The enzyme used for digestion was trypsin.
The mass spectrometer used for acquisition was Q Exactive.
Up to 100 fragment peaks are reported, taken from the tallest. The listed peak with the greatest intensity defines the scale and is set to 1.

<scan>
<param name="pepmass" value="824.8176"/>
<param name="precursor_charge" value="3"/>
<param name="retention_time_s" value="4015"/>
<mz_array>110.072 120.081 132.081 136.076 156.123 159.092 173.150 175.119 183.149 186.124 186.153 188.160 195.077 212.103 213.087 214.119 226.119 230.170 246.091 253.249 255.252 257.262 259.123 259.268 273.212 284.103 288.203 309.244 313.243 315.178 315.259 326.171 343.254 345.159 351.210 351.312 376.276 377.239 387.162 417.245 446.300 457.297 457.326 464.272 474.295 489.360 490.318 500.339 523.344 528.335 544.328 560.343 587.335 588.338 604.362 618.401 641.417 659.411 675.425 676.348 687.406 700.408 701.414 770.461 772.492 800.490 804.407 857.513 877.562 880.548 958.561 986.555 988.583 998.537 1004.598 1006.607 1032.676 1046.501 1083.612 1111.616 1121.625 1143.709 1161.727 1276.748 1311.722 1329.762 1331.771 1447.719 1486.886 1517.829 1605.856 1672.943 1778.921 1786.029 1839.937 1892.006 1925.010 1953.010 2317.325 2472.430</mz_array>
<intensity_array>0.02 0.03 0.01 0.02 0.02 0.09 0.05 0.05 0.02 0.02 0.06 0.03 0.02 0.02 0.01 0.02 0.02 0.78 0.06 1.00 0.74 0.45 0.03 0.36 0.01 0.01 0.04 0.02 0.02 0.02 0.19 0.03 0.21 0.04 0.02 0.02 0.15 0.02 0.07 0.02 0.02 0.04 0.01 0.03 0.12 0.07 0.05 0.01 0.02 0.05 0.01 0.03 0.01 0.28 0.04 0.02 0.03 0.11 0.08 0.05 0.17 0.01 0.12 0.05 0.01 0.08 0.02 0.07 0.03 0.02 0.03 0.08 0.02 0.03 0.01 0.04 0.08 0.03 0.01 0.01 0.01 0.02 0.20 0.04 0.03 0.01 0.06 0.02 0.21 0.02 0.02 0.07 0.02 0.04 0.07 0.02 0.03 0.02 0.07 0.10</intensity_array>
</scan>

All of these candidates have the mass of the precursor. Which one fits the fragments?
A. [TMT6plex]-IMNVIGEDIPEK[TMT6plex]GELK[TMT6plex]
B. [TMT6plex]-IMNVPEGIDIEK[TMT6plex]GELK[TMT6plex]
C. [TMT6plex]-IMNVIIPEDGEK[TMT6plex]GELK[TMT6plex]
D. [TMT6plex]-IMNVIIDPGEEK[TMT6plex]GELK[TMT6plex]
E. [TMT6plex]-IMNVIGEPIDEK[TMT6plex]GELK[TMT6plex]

Answer: E

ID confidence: 99%
Peak annotations: tag ion 230.170 | a1 315.259 | internal PID 326.171 | b1 343.254 | internal MNV 345.159 | y1 376.276 | a2 446.300 | b2 474.295 | y2 489.360 | internal EK[TMT6plex]G 544.328 | a3 560.343 | b3 588.338 | y3 618.401 | a4 659.411 | y4 675.425 | b4 687.406 | a5 772.492 | b5 800.490 | b6 857.513 | a7 958.561 | b7 986.555 | y5 1032.676 | b8 1083.612 | y6-H2O 1143.709 | y6 1161.727 | y7 1276.748 | b10 1311.722 | y9 1486.886 | y11 1672.943 | y12 1786.029 | precursor 2472.430